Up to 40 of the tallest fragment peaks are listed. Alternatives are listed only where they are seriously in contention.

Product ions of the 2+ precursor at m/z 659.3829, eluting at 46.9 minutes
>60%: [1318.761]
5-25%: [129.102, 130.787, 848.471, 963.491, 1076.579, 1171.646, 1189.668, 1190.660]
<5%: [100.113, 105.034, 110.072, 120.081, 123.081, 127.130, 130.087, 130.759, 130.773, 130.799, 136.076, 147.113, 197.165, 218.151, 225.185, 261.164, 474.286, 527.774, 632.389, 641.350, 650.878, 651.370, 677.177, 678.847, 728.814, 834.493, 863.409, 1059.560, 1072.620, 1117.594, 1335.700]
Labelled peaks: y1 +K = 147.113, y2 +A = 218.151, y7 = 848.471, y8 +D = 963.491, y9 +L = 1076.579, y10 +I = 1189.668, b10 = 1171.646, y1-H2O = 129.102, y1-NH3 = 130.087, y9-NH3 = 1059.560, prec-NH3++ = 650.878
Peptide candidates:
  KILDTERMLAK [99%]
Calculated mass: 1316.7486 Da
Share of listed intensity explained: 34%
Backbone bonds with an ion: 6 of 10
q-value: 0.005
Taxon: Homo sapiens
Neutral mass: 1316.751 Da
Order taken from the database: T5-L9

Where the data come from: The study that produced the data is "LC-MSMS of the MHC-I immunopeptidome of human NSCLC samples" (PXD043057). The biological material was derived from Homo sapiens. Sample details: material: lung tumor tissue; clinical group: non-small cell lung carcinoma; extract: MHC class I immunoprecipitation (W6/32), eluted peptides. The spectra come from peptides that were not subjected to protease digestion. These spectra were measured on orbitrap.